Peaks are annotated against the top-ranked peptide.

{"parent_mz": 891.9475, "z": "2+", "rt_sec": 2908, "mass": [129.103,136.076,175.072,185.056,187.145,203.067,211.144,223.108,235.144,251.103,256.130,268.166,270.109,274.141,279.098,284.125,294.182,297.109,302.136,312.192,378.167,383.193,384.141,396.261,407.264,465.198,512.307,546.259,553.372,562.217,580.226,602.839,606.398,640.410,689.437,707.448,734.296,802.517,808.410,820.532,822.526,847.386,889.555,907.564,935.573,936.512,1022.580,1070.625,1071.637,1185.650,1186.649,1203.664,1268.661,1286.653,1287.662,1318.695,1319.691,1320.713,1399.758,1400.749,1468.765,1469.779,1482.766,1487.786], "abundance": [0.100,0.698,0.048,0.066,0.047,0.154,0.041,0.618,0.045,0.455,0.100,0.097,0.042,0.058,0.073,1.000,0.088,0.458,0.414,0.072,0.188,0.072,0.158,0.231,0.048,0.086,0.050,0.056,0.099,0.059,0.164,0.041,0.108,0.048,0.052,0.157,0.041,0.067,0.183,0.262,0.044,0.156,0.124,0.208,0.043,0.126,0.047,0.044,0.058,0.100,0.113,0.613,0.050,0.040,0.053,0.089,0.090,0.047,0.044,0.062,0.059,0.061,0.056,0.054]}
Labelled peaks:
* 136.076 = imm. Y
* 175.072 = a2
* 185.056 = b2-H2O
* 203.067 = b2
* 211.144 = int. PL
* 223.108 = int. SY-CO
* 251.103 = int. SY
* 268.166 = int. PGL
* 270.109 = int. DPG
* 274.141 = a3
* 279.098 = y2-H2O
* 284.125 = b3-H2O
* 294.182 = int. PLT-H2O
* 297.109 = y2
* 302.136 = b3
* 312.192 = int. PLT
* 378.167 = int. VYD
* 383.193 = int. DPGL
* 384.141 = y3
* 396.261 = int. PGLK
* 465.198 = b4
* 512.307 = int. PLTIS
* 562.217 = b5-H2O
* 580.226 = b5
* 606.398 = int. PGLKPL
* 734.296 = b7
* 808.410 = y7
* 847.386 = b8
* 936.512 = y8
* 1185.650 = y11-H2O
* 1186.649 = y11-NH3
* 1203.664 = y11
* 1268.661 = b12-H2O
* 1318.695 = y12
* 1319.691 = y12 M+1
* 1399.758 = b13
* 1468.765 = b14-H2O
* 1469.779 = b14-H2O M+1
Leading candidate: DSVYDPGLKPLTISYD
Confidence: near certain
Lower-ranked matches: none
Modifications: none; Mass error: +4.5 ppm; Share of listed intensity explained: 78%; Bonds covered: 9 of 15; Protein: Carbonic anhydrase 5B, mitochondrial (CA5B, Q9Y2D0); Location: 73-88; Taxon: Homo sapiens; Order not shown by the fragments: D1-S2, P6-G7, P10-I13, Y15-D16

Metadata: Organism(s): Homo sapiens. The spectra were recorded with HCD fragmentation.